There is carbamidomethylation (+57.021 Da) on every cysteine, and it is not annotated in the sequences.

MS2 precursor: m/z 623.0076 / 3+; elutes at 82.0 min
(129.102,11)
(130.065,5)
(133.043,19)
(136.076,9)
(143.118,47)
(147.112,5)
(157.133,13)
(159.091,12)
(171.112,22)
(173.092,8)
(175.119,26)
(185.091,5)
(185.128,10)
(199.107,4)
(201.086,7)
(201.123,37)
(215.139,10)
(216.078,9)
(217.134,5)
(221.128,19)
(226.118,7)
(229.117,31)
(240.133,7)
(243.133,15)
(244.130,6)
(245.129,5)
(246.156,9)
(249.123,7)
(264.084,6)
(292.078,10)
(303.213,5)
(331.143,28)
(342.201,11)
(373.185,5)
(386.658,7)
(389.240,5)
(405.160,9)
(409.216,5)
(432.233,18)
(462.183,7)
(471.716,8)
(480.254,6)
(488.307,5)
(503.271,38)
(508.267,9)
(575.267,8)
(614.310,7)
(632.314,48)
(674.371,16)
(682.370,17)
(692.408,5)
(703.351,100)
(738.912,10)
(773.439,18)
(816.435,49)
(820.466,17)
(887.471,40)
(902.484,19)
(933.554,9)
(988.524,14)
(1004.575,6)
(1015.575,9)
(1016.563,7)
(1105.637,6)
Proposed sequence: AATFIGNSTAIQELFKR
Match confidence: high
Other possibilities: n/a
Modified residues: none; Mass error: +0.5 ppm; Matched intensity: 12%; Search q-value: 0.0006
Peak labels:
(129.102,11) = unknown
(130.065,5) = unknown
(133.043,19) = unknown
(136.076,9) = unknown
(143.118,47) = unknown
(147.112,5) = unknown
(157.133,13) = unknown
(159.091,12) = unknown
(171.112,22) = unknown
(173.092,8) = unknown
(175.119,26) = y1+
(185.091,5) = unknown
(185.128,10) = unknown
(199.107,4) = unknown
(201.086,7) = unknown
(201.123,37) = unknown
(215.139,10) = unknown
(216.078,9) = unknown
(217.134,5) = y3-NH3++
(221.128,19) = unknown
(226.118,7) = b3-H2O+
(229.117,31) = unknown
(240.133,7) = unknown
(243.133,15) = unknown
(244.130,6) = b3+
(245.129,5) = unknown
(246.156,9) = unknown
(249.123,7) = unknown
(264.084,6) = unknown
(292.078,10) = unknown
(303.213,5) = y2+
(331.143,28) = unknown
(342.201,11) = unknown
(373.185,5) = b4-H2O+
(386.658,7) = unknown
(389.240,5) = unknown
(405.160,9) = unknown
(409.216,5) = unknown
(432.233,18) = unknown
(462.183,7) = unknown
(471.716,8) = unknown
(480.254,6) = unknown
(488.307,5) = unknown
(503.271,38) = unknown
(508.267,9) = unknown
(575.267,8) = unknown
(614.310,7) = unknown
(632.314,48) = unknown
(674.371,16) = unknown
(682.370,17) = y12++
(692.408,5) = y5+
(703.351,100) = unknown
(738.912,10) = y13++
(773.439,18) = unknown
(816.435,49) = unknown
(820.466,17) = y6+
(887.471,40) = unknown
(902.484,19) = unknown
(933.554,9) = y7+
(988.524,14) = unknown
(1004.575,6) = unknown
(1015.575,9) = unknown
(1016.563,7) = unknown
(1105.637,6) = y9+

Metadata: Origin (species): Homo sapiens. Recorded for this sample: material: medulla oblongata; clinical group: normal. Proteins were digested with trypsin. Spectra from Q Exactive HF, fragmentation method HCD.